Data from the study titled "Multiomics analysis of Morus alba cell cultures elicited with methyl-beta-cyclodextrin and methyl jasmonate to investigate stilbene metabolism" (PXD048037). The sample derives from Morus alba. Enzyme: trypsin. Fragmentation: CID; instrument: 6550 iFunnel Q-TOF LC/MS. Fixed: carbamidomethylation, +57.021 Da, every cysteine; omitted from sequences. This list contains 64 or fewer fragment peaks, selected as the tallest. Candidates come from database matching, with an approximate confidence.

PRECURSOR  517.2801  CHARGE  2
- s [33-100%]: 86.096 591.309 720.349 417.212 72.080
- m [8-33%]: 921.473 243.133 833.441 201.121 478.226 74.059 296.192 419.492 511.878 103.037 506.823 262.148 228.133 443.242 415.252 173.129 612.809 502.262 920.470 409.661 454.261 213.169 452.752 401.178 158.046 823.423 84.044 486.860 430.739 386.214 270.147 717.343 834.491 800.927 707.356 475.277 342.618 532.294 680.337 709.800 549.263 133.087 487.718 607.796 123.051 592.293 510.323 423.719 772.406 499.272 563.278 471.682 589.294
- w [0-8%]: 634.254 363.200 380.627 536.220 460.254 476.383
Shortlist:
* LSLELESSR - 0.99
Modified residues: none; Molecular formula: C43H76N12O17; Theoretical neutral mass: 1032.5451 Da; Matched intensity: 38%; Bonds covered: 6 of 8; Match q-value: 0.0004; Protein: Uncharacterized protein (L484_009331, W9R374); Observed mass: 1032.546 Da
Peak identities: 86.096 = immonium L/I; 591.309 = y5; 720.349 = y6; 833.441 = y7; 201.121 = b2; 478.226 = y4; 296.192 = b3-H2O; 262.148 = y2; 443.242 = b4; 415.252 = a4; 173.129 = a2; 920.470 = y8; 84.044 = immonium E-H2O; 772.406 = b7